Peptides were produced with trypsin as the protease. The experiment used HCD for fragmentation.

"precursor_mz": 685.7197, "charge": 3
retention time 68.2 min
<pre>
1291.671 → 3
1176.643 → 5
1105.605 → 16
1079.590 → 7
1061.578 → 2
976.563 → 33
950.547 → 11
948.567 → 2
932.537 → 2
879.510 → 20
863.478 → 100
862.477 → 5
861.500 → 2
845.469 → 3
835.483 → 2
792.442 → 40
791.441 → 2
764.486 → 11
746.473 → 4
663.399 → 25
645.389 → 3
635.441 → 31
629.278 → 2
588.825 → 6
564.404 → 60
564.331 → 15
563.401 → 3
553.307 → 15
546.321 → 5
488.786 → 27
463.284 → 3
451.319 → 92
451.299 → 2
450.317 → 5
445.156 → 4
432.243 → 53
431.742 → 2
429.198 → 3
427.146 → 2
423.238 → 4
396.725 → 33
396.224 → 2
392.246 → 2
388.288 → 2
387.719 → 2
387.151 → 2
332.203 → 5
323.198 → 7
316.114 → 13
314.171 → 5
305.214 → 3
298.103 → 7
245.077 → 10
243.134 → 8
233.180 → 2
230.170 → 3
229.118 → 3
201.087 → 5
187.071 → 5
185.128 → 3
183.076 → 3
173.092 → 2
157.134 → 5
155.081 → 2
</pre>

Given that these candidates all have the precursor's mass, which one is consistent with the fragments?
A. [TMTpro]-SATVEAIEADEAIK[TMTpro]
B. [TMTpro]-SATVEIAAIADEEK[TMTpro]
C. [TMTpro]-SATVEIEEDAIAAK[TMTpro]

Chosen: A ([TMTpro]-SATVEAIEADEAIK[TMTpro]).

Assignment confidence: almost certain, 99%
Assigned peaks:
863.478	b6+
451.319	y1+
564.404	y2+
792.442	b5+
976.563	b7+
635.441	y3+
663.399	b4+
879.510	y5+
1105.605	b8+
564.331	b3+
316.114	internal EAD
764.486	y4+
950.547	y6+
245.077	internal DE
243.134	internal IE
298.103	internal EAD-H2O
1079.590	y7+
201.087	internal EA
546.321	b3-H2O+
862.477	y5-NH3+
157.134	internal AI-CO
314.171	internal EAI
187.071	internal AD
1176.643	b9+
746.473	y4-H2O+
445.156	internal EADE
185.128	internal AI
429.198	internal IEAD
305.214	whole tag
463.284	b2+
229.118	internal VE
183.076	internal EA-H2O
845.469	b6-H2O+
645.389	b4-H2O+
1291.671	b10+
1061.578	y7-H2O+
431.742	y5-NH3++
392.246	b1+
173.092	internal AT
387.151	internal ADEA
835.483	a6+
948.567	a7+
155.081	internal AT-H2O
932.537	y6-H2O+
861.500	y5-H2O+